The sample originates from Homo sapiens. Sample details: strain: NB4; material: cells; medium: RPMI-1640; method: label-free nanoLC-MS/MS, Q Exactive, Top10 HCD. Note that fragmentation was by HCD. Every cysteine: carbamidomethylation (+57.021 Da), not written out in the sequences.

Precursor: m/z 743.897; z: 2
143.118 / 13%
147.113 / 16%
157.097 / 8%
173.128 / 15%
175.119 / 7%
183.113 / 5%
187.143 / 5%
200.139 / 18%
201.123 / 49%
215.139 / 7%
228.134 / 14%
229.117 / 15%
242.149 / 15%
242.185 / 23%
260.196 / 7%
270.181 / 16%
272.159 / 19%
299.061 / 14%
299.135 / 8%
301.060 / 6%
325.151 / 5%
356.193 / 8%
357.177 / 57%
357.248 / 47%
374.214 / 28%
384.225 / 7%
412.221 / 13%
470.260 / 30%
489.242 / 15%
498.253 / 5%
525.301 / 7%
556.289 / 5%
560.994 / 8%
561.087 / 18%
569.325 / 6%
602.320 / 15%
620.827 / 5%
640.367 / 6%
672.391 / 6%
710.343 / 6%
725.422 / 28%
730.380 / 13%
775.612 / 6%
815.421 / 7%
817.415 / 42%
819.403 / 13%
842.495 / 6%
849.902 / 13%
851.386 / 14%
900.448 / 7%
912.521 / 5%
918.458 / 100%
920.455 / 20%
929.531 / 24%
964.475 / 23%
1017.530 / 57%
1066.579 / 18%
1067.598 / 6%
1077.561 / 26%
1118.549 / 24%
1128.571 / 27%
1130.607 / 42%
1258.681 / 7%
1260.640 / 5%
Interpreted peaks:
  175.119 y1
  201.123 a2
  229.117 b2
  242.149 int IQ
  357.177 b3
  374.214 y3
  470.260 b4
  489.242 y4
  569.325 b5
  602.320 y5
  620.827 y11-H2O²⁺
  730.380 y6
  817.415 y7
  900.448 y8-H2O
  918.458 y8
  1017.530 y9
  1130.607 y10
  1258.681 y11
Peptide matches:
1. N[Deamidated]IQLVTSQIDAQR (95%)
Elemental formula: C62H107N19O23
Calculated mass: 1485.7787 Da
Share of listed intensity explained: 46%
Bond coverage: 10 of 12
Protein's organism: Homo sapiens